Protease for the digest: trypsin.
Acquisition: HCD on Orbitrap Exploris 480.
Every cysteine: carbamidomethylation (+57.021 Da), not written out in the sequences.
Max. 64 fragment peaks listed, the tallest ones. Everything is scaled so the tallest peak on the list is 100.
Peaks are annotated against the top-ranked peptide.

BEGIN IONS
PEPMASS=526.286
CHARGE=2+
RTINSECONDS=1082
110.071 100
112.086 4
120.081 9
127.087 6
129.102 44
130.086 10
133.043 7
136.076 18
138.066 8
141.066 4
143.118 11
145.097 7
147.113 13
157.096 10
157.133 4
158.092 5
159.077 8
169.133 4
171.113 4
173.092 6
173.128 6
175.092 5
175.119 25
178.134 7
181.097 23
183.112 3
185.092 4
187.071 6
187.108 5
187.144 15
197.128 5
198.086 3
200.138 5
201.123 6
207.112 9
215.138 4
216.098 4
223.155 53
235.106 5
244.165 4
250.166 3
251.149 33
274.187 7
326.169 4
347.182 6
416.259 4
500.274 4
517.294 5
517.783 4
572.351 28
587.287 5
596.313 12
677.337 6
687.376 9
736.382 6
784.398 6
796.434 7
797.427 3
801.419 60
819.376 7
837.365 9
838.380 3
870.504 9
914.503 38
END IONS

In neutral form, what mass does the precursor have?
Taking the proton mass 1.00728 off the m/z and then multiplying by 2 gives 1050.557 Da.

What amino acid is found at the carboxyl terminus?
R = arginine.

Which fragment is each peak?
immonium H at 110.071 | immonium R-17 at 112.086 | internal-GV-28 at 129.102 | internal-VA-28 at 143.118 | internal-GV at 157.096 | y1-17 at 158.092 | internal-VA at 171.113 | y1 at 175.119 | a2 at 223.155 | b2 at 251.149 | b3-18 at 347.182 | y4 at 416.259 | y6 at 572.351 | y7 at 687.376 | y8-17 at 784.398 | y8 at 801.419 | y9 at 914.503

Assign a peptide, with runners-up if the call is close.
HLNDGVAGLR
Confidence in the match: very strong, 99%
Alternative assignments: n/a

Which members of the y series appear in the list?
y1, y4, y6, y7, y8 and y9.

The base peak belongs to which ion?
Peak at m/z 110.071, assigned immonium H: the immonium ion of histidine.

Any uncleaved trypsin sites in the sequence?
No missed cleavages.